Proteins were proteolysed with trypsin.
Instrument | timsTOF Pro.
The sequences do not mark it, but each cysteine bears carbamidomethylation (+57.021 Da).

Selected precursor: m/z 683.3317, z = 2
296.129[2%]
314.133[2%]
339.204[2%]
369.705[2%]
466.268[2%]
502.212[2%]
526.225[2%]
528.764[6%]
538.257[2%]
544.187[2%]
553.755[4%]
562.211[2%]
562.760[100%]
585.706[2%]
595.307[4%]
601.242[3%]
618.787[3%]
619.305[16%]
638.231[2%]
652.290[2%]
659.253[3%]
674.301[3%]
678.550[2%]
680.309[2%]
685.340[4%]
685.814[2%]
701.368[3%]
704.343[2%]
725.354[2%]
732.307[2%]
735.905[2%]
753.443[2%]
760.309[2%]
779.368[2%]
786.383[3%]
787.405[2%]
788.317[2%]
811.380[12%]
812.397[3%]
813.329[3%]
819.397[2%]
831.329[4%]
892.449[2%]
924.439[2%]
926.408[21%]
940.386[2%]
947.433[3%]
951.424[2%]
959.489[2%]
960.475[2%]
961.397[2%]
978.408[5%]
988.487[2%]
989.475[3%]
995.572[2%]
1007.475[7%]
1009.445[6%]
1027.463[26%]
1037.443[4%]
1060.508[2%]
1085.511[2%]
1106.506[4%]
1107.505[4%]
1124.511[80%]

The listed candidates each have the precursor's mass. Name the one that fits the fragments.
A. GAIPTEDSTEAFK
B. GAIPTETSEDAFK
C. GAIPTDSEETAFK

C: GAIPTDSEETAFK. A count of matched b and y ions gives 7 for A, 6 for B and 9 for C.

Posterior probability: 0.99
Labelled peaks: 314.133 (PTD internal) | 339.204 (b(4)) | 466.268 (y(4)) | 553.755 (y(10)-H2O(2+)) | 562.760 (y(10)(2+)) | 595.307 (y(5)) | 619.305 (y(11)(2+)) | 659.253 (PTDSEE internal) | 811.380 (y(7)) | 926.408 (y(8)) | 1009.445 (y(9)-H2O) | 1027.463 (y(9)) | 1106.506 (y(10)-H2O) | 1107.505 (y(10)-NH3) | 1124.511 (y(10))